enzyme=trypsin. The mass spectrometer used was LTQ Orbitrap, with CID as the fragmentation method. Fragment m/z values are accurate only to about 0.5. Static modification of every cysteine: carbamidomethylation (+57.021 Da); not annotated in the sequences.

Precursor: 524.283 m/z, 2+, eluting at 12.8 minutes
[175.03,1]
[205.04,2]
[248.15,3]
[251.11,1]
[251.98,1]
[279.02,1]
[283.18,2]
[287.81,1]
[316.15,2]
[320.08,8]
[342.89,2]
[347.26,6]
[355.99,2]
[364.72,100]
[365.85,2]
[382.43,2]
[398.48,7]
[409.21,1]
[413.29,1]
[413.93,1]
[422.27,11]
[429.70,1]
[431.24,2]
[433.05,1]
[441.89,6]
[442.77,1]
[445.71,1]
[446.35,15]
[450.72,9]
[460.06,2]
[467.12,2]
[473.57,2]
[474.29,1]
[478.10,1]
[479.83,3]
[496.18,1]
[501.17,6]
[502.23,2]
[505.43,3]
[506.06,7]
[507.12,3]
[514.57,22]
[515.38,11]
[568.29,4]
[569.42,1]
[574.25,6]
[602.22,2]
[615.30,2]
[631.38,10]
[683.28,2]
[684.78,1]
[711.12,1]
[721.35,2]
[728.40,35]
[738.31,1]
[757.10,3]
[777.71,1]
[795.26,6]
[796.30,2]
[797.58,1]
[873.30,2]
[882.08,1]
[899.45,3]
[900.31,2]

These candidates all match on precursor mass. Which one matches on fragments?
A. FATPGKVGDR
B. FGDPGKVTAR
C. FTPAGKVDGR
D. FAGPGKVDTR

Answer: B
b and y ions that find a matching peak: 15 for A, 17 for B, 13 for C and 4 for D.

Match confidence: 0.99
Annotated peaks: 205.04 = b2, 320.08 = b3, 347.26 = y3, 364.72 = y7 2+, 422.27 = y8 2+, 446.35 = y4, 450.72 = y9 2+, 631.38 = y6, 728.40 = y7, 873.30 = b9